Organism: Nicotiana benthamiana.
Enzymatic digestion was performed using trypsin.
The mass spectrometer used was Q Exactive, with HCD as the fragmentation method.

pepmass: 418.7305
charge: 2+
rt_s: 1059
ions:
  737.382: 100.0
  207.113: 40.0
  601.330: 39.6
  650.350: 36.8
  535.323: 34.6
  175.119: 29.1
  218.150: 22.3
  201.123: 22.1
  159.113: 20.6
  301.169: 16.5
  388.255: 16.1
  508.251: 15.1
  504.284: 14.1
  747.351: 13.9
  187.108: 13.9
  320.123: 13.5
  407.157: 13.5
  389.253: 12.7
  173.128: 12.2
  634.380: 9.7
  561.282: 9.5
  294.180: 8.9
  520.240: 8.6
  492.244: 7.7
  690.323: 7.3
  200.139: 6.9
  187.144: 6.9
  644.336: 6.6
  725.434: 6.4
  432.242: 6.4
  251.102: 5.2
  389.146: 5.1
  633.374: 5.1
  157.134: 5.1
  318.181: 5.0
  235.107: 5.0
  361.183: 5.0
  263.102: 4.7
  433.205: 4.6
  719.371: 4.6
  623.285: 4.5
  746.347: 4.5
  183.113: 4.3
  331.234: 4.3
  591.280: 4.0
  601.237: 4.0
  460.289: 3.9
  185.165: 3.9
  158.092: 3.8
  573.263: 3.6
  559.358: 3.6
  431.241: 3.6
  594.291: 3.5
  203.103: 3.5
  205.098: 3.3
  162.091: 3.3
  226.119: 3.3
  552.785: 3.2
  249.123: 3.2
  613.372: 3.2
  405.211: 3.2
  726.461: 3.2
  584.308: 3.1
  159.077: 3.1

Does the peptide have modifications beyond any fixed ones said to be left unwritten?
No, there is none to report.

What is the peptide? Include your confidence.
VSDFGLAK [95%]

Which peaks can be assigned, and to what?
159.113 [a2]; 187.108 [b2]; 200.139 [y2-H2O]; 201.123 [y2-NH3]; 218.150 [y2]; 318.181 [int FGL]; 320.123 [int DFG]; 331.234 [y3]; 388.255 [y4]; 407.157 [int SDFG]; 433.205 [int DFGL]; 535.323 [y5]; 650.350 [y6]; 719.371 [y7-H2O]; 737.382 [y7]

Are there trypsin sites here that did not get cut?
None.

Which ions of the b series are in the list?
b2.

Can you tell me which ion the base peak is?
Peak m/z 737.382 -> y7: the last 7 residues (SDFGLAK), charge 1+.